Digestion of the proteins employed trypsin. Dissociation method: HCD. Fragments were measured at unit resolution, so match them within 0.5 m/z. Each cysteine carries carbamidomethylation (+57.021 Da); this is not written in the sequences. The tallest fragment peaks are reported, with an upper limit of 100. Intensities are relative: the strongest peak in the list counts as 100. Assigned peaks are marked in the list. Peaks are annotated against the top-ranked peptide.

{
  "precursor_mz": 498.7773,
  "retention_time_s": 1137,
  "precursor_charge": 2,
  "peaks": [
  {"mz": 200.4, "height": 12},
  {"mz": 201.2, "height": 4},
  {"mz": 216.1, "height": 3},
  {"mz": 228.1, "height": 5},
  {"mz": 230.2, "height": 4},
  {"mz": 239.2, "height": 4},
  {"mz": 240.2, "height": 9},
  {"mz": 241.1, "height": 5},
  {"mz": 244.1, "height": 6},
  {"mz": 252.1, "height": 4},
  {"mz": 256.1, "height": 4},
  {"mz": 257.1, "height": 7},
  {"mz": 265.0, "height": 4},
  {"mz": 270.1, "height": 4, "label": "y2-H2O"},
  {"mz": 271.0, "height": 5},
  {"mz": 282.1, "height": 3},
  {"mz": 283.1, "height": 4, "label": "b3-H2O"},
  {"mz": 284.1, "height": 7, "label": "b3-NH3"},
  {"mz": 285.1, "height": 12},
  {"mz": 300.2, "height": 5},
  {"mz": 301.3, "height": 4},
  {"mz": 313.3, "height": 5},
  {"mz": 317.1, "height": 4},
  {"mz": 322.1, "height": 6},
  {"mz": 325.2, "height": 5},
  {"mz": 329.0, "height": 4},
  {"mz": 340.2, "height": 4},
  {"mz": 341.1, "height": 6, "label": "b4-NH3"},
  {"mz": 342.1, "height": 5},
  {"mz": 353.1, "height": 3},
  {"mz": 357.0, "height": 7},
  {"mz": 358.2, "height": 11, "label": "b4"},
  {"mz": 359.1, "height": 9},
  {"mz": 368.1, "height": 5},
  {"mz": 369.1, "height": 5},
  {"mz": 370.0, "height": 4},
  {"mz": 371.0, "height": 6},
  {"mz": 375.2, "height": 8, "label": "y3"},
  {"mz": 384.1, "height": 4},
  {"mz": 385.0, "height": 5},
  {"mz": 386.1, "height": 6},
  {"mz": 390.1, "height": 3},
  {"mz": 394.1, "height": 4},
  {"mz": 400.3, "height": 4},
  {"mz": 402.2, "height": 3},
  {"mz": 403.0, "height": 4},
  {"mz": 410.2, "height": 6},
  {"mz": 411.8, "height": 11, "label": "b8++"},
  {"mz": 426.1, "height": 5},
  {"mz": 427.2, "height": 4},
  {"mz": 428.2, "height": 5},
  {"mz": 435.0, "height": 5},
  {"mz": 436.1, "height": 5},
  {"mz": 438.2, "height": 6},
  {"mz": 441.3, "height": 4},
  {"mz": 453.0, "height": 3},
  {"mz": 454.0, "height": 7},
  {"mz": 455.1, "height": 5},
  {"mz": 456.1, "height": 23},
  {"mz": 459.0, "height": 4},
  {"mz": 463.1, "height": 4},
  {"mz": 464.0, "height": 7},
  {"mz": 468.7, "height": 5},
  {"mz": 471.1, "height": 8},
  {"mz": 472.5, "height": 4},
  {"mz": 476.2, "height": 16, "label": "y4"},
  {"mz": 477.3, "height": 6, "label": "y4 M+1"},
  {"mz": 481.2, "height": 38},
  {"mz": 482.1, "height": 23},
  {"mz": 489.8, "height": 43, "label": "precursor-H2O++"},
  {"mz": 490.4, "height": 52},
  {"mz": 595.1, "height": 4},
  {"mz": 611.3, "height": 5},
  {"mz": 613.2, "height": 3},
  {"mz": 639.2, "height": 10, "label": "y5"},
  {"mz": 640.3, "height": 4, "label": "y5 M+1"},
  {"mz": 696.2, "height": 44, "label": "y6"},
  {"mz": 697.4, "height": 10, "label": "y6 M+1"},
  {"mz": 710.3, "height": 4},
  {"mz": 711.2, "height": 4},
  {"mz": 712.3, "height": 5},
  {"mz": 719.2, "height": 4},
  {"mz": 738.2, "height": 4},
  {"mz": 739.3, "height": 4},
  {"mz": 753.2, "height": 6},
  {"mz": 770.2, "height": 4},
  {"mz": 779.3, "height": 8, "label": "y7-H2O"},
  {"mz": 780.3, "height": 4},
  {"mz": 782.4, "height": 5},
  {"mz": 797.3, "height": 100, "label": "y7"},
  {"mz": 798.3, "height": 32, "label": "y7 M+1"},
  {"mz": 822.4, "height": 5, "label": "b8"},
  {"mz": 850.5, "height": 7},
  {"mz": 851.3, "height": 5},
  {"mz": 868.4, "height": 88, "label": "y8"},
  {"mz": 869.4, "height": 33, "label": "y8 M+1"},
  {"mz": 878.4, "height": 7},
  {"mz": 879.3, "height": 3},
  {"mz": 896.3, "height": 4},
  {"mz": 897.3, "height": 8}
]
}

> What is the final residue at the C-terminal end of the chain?
Arginine, R.

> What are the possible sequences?
- KATGYTSIR	99%

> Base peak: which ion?
The peak at m/z 797.3 is y7: the last 7 residues (TGYTSIR), charge 1+.

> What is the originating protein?
General stress protein 18 (yfkM, P80876), residues 120 to 128.